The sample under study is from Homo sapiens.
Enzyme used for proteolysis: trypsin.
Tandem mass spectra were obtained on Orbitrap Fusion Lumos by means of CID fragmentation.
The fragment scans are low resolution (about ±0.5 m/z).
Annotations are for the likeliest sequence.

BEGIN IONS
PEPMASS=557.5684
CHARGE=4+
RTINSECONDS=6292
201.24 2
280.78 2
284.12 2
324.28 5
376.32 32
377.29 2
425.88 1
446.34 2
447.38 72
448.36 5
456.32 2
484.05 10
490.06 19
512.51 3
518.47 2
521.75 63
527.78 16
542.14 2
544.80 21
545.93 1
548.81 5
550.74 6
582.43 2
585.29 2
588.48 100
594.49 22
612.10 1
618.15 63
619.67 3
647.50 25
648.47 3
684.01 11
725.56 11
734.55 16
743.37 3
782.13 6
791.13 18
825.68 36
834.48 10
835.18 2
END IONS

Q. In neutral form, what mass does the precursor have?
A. The neutral mass is 2226.244 Da, from (m/z − 1.00728) × 4.

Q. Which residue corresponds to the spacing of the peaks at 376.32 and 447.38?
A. Subtraction gives 71.06, which matches the residue mass of alanine (A) (71.04).

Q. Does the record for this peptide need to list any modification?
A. Yes. Modification list: a TMT 6/10/11-plex tag on the N-terminus and a TMT 6/10/11-plex tag on K16.

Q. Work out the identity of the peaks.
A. 376.32 [y(1)+]; 447.38 [y(2)+]; 647.50 [y(4)+]; 324.28 [y(4)++]; 684.01 [b(10)++]; 734.55 [b(11)++]; 791.13 [b(12)++]; 834.48 [b(13)++]; 782.13 [b(12)-H2O++]; 825.68 [b(13)-H2O++]; 377.29 [y(1)+ 13C]; 448.36 [y(2)+ 13C]; 648.47 [y(4)+ 13C]

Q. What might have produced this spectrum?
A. [+229.1629]-VAIHEAMEQQTISIAK[+229.1629] (confidence 99%)